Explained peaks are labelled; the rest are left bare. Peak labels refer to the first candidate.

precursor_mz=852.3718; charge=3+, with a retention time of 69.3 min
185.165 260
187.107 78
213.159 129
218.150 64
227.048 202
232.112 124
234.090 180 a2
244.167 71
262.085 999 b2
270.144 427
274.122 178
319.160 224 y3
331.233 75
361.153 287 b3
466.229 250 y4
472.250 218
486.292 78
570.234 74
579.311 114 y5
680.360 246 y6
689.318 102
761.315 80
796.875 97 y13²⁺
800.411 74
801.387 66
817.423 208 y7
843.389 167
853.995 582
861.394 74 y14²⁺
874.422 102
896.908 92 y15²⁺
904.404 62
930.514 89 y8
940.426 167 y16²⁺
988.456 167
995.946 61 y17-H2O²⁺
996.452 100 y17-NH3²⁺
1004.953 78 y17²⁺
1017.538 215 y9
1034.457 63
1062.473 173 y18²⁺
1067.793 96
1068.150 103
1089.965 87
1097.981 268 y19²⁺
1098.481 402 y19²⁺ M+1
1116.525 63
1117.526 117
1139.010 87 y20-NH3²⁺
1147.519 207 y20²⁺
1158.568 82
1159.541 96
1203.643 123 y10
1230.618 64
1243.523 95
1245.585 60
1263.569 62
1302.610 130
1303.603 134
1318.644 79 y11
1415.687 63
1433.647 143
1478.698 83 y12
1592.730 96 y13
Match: TC[Carbamidomethyl]VADESAENC[Carbamidomethyl]DK[Carboxymethyl]SLHTLFGDK - more likely than not, 75% or something unlisted - less likely, 25%

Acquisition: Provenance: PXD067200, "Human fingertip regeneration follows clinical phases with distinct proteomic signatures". The analysed material came from Homo sapiens. The protease here was trypsin. These spectra were measured on Q Exactive HF.